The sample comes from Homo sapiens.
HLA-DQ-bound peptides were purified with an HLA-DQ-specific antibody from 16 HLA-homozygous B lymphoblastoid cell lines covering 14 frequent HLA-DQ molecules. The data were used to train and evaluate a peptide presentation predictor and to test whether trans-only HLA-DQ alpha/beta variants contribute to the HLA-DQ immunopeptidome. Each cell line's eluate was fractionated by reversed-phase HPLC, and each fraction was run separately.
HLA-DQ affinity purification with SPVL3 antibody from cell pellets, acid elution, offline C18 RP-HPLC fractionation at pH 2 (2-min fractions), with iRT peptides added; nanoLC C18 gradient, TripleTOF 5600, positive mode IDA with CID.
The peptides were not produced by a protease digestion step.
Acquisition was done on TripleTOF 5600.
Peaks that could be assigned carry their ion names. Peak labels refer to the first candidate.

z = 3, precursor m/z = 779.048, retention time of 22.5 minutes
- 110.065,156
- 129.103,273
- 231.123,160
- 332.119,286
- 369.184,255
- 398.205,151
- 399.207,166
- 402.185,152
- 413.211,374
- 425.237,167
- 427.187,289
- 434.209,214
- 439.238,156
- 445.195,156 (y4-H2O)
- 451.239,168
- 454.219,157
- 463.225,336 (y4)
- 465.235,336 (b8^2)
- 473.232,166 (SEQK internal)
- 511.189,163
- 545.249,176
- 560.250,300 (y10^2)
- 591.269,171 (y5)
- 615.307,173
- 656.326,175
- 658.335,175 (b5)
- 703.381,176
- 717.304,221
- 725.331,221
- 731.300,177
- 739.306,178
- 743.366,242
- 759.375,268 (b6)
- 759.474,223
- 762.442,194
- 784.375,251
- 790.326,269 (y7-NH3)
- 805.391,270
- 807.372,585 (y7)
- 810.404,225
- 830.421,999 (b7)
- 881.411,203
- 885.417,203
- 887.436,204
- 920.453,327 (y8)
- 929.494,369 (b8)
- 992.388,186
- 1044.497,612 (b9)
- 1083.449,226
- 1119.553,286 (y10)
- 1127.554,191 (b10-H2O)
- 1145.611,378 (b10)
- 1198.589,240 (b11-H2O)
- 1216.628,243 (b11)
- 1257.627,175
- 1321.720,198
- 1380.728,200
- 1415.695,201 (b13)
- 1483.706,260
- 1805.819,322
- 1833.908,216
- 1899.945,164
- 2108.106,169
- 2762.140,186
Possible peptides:
1. DLRSWTAVDTAAQISEQKSND - 99%
Backbone bonds with an ion: 11 of 20; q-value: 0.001; Protein's organism: Homo sapiens; Observed mass: 2334.122 Da; Order not fixed by the main ion series: D1-W5, A12-Q13, S15-E16, K18-D21